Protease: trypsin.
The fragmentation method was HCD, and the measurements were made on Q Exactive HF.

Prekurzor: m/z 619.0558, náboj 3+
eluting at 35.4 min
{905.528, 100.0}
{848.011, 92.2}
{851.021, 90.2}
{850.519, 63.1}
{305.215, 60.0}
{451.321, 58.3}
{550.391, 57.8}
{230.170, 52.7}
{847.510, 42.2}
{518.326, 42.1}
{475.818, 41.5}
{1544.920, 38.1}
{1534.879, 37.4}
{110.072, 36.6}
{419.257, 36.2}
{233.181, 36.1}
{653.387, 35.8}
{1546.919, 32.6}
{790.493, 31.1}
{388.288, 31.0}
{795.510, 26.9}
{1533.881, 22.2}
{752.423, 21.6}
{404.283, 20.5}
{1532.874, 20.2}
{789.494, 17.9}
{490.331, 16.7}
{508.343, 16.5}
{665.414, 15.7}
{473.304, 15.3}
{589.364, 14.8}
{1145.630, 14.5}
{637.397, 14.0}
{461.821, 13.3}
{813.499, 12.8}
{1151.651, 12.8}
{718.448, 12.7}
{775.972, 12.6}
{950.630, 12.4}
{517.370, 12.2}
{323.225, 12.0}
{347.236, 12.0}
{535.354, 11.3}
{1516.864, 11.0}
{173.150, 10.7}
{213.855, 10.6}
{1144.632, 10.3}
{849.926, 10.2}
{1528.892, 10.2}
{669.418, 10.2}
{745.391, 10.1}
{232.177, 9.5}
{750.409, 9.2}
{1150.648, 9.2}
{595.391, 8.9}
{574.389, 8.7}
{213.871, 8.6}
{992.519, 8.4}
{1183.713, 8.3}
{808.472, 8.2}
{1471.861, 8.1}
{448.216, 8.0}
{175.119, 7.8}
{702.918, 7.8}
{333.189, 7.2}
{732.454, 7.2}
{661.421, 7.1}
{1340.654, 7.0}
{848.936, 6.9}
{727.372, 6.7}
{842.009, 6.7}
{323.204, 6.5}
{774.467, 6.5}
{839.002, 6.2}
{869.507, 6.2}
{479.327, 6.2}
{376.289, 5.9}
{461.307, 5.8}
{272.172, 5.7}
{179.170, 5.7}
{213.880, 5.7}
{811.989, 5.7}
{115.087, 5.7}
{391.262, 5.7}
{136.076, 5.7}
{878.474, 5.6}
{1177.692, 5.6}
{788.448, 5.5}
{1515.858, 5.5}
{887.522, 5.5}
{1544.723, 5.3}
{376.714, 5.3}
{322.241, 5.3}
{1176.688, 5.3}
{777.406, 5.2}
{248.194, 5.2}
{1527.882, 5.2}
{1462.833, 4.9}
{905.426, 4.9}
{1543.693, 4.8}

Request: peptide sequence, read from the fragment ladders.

Neutral mass 1854.146 Da (precursor m/z 619.0558, 3+).

y ions, from the C-terminus, starting at water plus a proton (19.018):
y1 451.321: +432.303 = K(+304.21)
y2 550.391: +99.070 = V
y3 665.414: +115.023 = D
y4 808.472: +143.058 = E(+14.02)
y5 905.528: +97.056 = P
Difference between MH+ and the last y ion: 949.62 = an unread stretch

b series from the N-terminal end, starting value H+ (1.007):
b1 419.257: +418.250 = N with the terminal +304.21
b2 518.326: +99.069 = V
b3 950.630: +432.304 = K(+304.21)

Peptide matched to the spectrum: [TMTpro]-NVK[TMTpro]PE[Methyl]DVK[TMTpro], computed mass 1854.140 Da.

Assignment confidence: very likely
Fragment assignments: y5 at 905.528 | tag ion at 305.215 | y1 at 451.321 | y2 at 550.391 | b2 at 518.326 | b3(2+) at 475.818 | b1 at 419.257 | b6(2+) at 653.387 | a2 at 490.331 | y3 at 665.414 | b3 at 950.630 | y6(2+) at 669.418 | y4 at 808.472 | b7(2+) at 702.918 | a1 at 391.262 | int. K[TMTpro]PE[Methyl]D at 788.448 | y5-18 at 887.522